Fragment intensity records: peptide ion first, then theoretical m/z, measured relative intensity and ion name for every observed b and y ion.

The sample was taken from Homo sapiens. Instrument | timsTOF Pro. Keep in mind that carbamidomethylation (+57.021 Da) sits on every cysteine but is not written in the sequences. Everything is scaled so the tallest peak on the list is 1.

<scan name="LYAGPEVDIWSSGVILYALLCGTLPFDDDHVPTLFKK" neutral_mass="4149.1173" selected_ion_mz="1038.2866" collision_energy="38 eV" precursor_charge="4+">
<mz_array>348.192 485.298 631.309 730.377 733.461 779.899 886.965 915.475 958.488 969.588 995.491 1052.033 1144.567 1225.625 1474.721</mz_array>
<intensity_array>0.800 0.979 0.706 0.716 1.000 0.906 0.842 0.811 0.600 0.600 0.821 0.800 0.600 0.811 0.453</intensity_array>
<ion>"b3" "y8++" "b6" "b7" "y6" "y13++" "y15++" "y16++" "b9" "y8" "y17++" "y18++" "b10" "y21++" "b14"</ion>
</scan>

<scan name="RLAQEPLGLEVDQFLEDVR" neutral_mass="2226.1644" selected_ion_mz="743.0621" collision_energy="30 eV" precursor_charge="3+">
<mz_array>518.257 554.311 560.785 598.331 603.846 631.341 661.359 725.388 778.409 798.923 808.468 855.465 865.489 906.468 978.573 1021.495 1120.563</mz_array>
<intensity_array>0.665 0.340 0.931 0.324 0.106 0.468 1.000 0.367 0.266 0.441 0.436 0.388 0.473 0.202 0.394 0.213 0.298</intensity_array>
<ion>"y4" "b10++" "y9++" "b5" "b11++" "y5" "b12++" "b13++" "y6" "b14++" "b7" "b15++" "b8" "y7" "b9" "y8" "y9"</ion>
</scan>

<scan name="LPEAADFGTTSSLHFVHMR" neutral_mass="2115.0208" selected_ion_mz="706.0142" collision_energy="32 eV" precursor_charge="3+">
<mz_array>340.187 411.224 413.711 443.218 482.261 542.287 597.288 607.809 658.332 686.843 689.355 714.344 744.356 760.377 801.378 817.891 826.414 837.412 853.409 888.928 902.425 905.942 939.498 953.449 1001.976 1003.473 1026.530 1113.562 1177.537 1214.610 1427.680</mz_array>
<intensity_array>0.354 0.411 0.375 0.474 0.354 0.583 0.260 0.656 0.531 0.500 1.000 0.672 0.214 0.464 0.713 0.646 0.750 0.245 0.708 0.568 0.297 0.662 0.260 0.651 0.344 0.547 0.198 0.510 0.359 0.250 0.422</intensity_array>
<ion>"b3" "b4" "y6++" "y3" "b5" "y4" "b6" "y10++" "y11++" "y12++" "y5" "b14++" "b7" "y13++" "b8" "y14++" "y6" "b16++" "y15++" "y16++" "b9" "b17++" "y7" "y17++" "y18++" "b10" "y8" "y9" "b12" "y10" "b14"</ion>
</scan>

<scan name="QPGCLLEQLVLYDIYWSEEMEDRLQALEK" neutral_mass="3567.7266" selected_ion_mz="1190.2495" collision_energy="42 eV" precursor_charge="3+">
<mz_array>283.140 443.171 460.277 556.255 588.335 669.339 789.377 798.381 857.520 926.440 963.949 1078.004 1159.536 1216.078 1265.612 1322.154 1386.183 1450.705 1507.247</mz_array>
<intensity_array>0.639 1.000 0.500 0.536 0.464 0.319 0.271 0.385 0.464 0.319 0.482 0.060 0.428 0.681 0.416 0.566 0.422 0.367 0.295</intensity_array>
<ion>"b3" "b4" "y4" "b5" "y5" "b6" "y13++" "b7" "y7" "b8" "y15++" "y17++" "y18++" "y19++" "y20++" "y21++" "y22++" "y23++" "y24++"</ion>
</scan>

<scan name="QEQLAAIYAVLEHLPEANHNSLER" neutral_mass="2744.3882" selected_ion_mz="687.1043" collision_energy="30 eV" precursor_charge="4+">
<mz_array>470.733 504.278 570.288 618.321 640.323 641.325 754.409 829.916 879.450 914.969 988.510 1053.042 1166.555 1279.639</mz_array>
<intensity_array>1.000 0.623 0.644 0.315 0.539 0.350 0.420 0.734 0.804 0.531 0.448 0.545 0.245 0.413</intensity_array>
<ion>"y8++" "y4" "b5" "y5" "y11++" "b6" "b7" "y14++" "y15++" "y16++" "b9" "y18++" "y10" "y11"</ion>
</scan>

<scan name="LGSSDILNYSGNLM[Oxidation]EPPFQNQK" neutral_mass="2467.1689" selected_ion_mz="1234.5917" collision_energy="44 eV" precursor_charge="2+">
<mz_array>460.204 517.273 573.288 686.372 761.394 800.415 858.447 1050.510 1418.673</mz_array>
<intensity_array>1.000 0.485 0.615 0.654 0.831 0.823 0.308 0.677 0.362</intensity_array>
<ion>"b5" "y4" "b6" "b7" "y6" "b8" "y7" "b10" "y12"</ion>
</scan>

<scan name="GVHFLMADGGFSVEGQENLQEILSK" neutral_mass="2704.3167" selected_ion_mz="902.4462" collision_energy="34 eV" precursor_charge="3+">
<mz_array>234.145 347.229 460.313 472.774 537.295 566.766 589.356 601.325 610.282 659.816 685.349 694.357 717.414 724.337 743.891 816.877 860.941 871.413 881.399 928.435 938.420 944.541 985.456 1073.584 1123.513 1219.556</mz_array>
<intensity_array>0.381 1.000 0.669 0.381 0.494 0.644 0.400 0.538 0.700 0.413 0.675 0.356 0.350 0.344 0.406 0.344 0.488 0.406 0.438 0.137 0.387 0.706 0.337 0.519 0.794 0.413</intensity_array>
<ion>"y2" "y3" "y4" "y8++" "y9++" "b11++" "y5" "y10++" "b12++" "b13++" "b6" "y12++" "y6" "b14++" "y13++" "b16++" "y15++" "b8" "b17++" "b9" "b18++" "y8" "b10" "y9" "b21++" "b12"</ion>
</scan>

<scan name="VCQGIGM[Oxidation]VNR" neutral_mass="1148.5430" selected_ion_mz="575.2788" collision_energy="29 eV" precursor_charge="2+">
<mz_array>260.106 289.162 388.165 388.230 445.186 535.266 558.270 592.287 705.371 762.327 762.393 890.451 1050.482</mz_array>
<intensity_array>0.673 0.795 1.000 0.365 0.628 0.558 0.282 0.558 0.532 0.692 0.192 0.628 0.436</intensity_array>
<ion>"b2" "y2" "b3" "y3" "b4" "y4" "b5" "y5" "y6" "b7" "y7" "y8" "y9"</ion>
</scan>

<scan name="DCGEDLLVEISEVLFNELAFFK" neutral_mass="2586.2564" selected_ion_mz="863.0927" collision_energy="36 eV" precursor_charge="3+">
<mz_array>276.065 441.250 564.808 625.371 690.240 754.413 803.324 902.392 1015.525 1031.435 1144.519</mz_array>
<intensity_array>0.862 0.634 1.000 0.179 0.586 0.421 0.469 0.303 0.689 0.331 0.393</intensity_array>
<ion>"b2" "y3" "y9++" "y5" "b6" "y6" "b7" "b8" "y8" "b9" "b10"</ion>
</scan>

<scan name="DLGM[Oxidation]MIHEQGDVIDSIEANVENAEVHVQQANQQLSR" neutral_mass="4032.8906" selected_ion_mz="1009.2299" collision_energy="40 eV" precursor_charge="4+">
<mz_array>229.118 262.151 433.175 536.234 564.744 622.258 671.792 677.300 728.334 745.395 785.847 804.416 814.359 816.432 829.363 861.438 885.906 925.959 950.427 985.945 1032.515 1068.033 1092.501 1132.554 1189.096 1249.562 1342.577 1455.661</mz_array>
<intensity_array>0.715 0.805 0.184 1.000 0.229 0.883 0.687 0.520 0.648 0.425 0.302 0.402 0.251 0.436 0.380 0.559 0.838 0.570 0.564 0.553 0.391 0.492 0.469 0.514 0.179 0.464 0.268 0.218</intensity_array>
<ion>"b2" "y2" "b4" "b9++" "b10++" "b11++" "b12++" "b6" "b13++" "y6" "b14++" "y14++" "b7" "y7" "b15++" "y15++" "b16++" "y16++" "b17++" "b18++" "y18++" "y19++" "b20++" "y20++" "y21++" "b23++" "b12" "b13"</ion>
</scan>

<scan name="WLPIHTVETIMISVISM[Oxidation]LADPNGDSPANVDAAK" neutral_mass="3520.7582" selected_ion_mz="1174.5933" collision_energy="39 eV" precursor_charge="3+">
<mz_array>289.187 404.214 595.832 617.325 628.299 685.813 688.362 761.410 785.415 867.487 872.447 894.907 911.003 976.525 1041.062 1044.496 1044.499 1076.581 1077.573 1134.094 1166.562 1182.621 1239.642 1255.591 1273.627 1370.618 1441.655</mz_array>
<intensity_array>0.125 0.894 0.562 0.194 0.575 0.375 0.606 0.413 0.819 0.244 1.000 0.500 0.688 0.356 0.669 0.181 0.137 0.275 1.000 0.319 0.856 0.369 0.450 0.456 0.600 0.250 0.556</intensity_array>
<ion>"y3" "y4" "b10++" "y6" "y13++" "y14++" "y7" "b13++" "y8" "b15++" "y9" "y18++" "b16++" "b8" "b18++" "y11" "y21++" "b19++" "b9" "b20++" "y23++" "b21++" "b22++" "y13" "y25++" "y14" "y15"</ion>
</scan>

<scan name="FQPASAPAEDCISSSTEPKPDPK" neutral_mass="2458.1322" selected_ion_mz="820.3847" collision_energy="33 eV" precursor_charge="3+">
<mz_array>244.166 276.134 373.187 444.224 456.245 531.256 602.293 681.393 723.351 810.436 929.430 998.515 1008.465 1014.453 1043.984 1092.510 1108.494</mz_array>
<intensity_array>1.000 0.521 0.341 0.270 0.498 0.303 0.602 0.436 0.043 0.702 0.256 0.204 0.375 0.303 0.265 0.043 0.621</intensity_array>
<ion>"y2" "b2" "b3" "b4" "y4" "b5" "b6" "y6" "y13++" "y7" "y17++" "y9" "y19++" "b10" "y20++" "y21++" "b21++"</ion>
</scan>

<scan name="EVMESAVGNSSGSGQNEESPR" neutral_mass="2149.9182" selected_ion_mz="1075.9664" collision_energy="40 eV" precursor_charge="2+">
<mz_array>359.204 746.339 916.412 1004.435 1147.497</mz_array>
<intensity_array>1.000 0.421 0.095 0.600 0.442</intensity_array>
<ion>"y3" "b7" "y8" "b10" "y11"</ion>
</scan>